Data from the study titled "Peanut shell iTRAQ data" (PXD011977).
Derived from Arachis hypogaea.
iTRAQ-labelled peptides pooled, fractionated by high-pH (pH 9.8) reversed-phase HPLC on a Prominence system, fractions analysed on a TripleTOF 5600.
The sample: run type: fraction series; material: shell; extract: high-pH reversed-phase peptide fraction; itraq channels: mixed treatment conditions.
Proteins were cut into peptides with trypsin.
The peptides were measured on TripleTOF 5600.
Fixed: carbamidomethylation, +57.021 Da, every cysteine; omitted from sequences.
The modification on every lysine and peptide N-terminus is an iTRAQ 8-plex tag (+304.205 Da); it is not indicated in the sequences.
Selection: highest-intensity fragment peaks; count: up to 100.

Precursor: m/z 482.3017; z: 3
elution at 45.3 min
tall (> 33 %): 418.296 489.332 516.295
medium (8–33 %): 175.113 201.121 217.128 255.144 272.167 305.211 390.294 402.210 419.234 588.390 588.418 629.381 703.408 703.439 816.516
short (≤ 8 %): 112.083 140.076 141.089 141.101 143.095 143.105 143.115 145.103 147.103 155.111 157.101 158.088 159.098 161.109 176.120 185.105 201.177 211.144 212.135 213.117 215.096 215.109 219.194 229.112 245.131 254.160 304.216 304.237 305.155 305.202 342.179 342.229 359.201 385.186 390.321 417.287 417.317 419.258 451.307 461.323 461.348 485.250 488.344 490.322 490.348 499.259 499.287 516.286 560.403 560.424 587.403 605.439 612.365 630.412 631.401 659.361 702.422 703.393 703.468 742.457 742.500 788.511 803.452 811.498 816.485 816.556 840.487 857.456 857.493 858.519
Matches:
#1 LAVNLIPFPR isolated at M+1, 0.90
#2 LERLLRGQR, 0.05
Chemical formula: C62[13C]7H114N17[15N]O15
Calculated mass: 1442.8916 Da
Intensity explained: 53%
Cleavages seen: 7 of 9
Measured neutral mass: 1443.883 Da (M+1 peak)
Order taken from the database: V3-N4, P9-R10
Matched peaks under the best match:
- y(2), 272.167
- y(3), 419.234
- y(4), 516.295
- y(5), 629.381
- y(6), 742.457
- b(1), 418.296
- b(2), 489.332
- y(2)-H2O, 254.160
- y(2)-NH3, 255.144
- y(3)-NH3, 402.210
- y(4)-NH3, 499.259
- a(1), 390.294
- a(3), 560.403
- int IP, 211.144
- int PFP, 342.179
- cleaved tag, 305.211